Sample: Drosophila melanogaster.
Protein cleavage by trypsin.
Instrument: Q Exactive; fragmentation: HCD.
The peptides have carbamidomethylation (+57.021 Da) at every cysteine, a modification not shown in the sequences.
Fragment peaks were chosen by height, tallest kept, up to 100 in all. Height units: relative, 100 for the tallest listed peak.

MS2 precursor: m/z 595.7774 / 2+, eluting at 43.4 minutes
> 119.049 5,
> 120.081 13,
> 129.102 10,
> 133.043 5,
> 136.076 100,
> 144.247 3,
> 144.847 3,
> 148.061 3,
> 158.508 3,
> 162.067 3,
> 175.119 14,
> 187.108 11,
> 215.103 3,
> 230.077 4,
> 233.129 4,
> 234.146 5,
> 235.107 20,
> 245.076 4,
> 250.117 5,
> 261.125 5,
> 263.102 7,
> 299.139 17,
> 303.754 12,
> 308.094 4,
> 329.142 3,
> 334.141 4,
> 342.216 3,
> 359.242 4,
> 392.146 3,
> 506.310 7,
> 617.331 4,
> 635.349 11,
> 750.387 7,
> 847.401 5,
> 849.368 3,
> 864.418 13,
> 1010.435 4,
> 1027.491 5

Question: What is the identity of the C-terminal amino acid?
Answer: R, arginine.

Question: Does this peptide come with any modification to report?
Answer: No, none.

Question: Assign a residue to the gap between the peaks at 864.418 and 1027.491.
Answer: The spacing comes out at 163.073. That corresponds to tyrosine (Y), residue mass 163.063.

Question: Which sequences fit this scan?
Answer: YYNDEFLAR, probability 99%

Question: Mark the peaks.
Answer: Imm-Y (136.076), a2 (299.139), y1 (175.119), Imm-F (120.081), y7 (864.418), y5 (635.349), y6 (750.387), y4 (506.310), y7-NH3 (847.401), y8 (1027.491), internal-ND (230.077), y3 (359.242), y5-H2O (617.331), internal-DE (245.076), internal-DEF (392.146), y3-NH3 (342.216)

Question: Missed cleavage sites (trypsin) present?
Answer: No site was missed.

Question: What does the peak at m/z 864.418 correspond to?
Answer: The ion y7 gives the peak at m/z 864.418; it corresponds to the last 7 residues (NDEFLAR), charge 1+.

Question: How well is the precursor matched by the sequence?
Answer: The error is -0.1 ppm relative to the theoretical m/z of 595.7775.